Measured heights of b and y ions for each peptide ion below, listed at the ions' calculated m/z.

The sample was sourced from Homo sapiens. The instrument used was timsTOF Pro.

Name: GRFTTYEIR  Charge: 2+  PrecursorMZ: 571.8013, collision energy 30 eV
855.400(100) b7; 288.203(92) y2; 726.357(80) b6; 563.294(69) b5;
782.404(57) y6; 580.309(48) y4; 417.246(43) y3; 681.357(43) y5;
968.484(32) b8; 929.473(27) y7

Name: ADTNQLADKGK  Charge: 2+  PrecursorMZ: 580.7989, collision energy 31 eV
447.256(100) y4; 402.162(81) b4; 759.436(79) y7; 518.293(58) y5;
829.369(52) b8; 974.527(46) y9; 631.377(40) y6; 530.221(19) b5

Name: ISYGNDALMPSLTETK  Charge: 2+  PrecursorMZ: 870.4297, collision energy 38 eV
906.460(100) y8; 775.420(85) y7; 1019.544(73) y9; 721.315(51) b7;
478.251(49) y4; 1205.608(37) y11; 1626.768(34) y15; 377.203(31) y3;
364.187(30) b3; 1262.609(30) b12; 1090.581(29) y10; 678.367(27) y6;
421.208(25) b4; 834.399(25) b8; 535.251(25) b5; 591.335(24) y5;
650.278(24) b6; 1376.673(19) y13; 248.160(15) y2; 1319.651(15) y12;
965.440(14) b9; 1539.736(14) y14; 1062.492(13) b10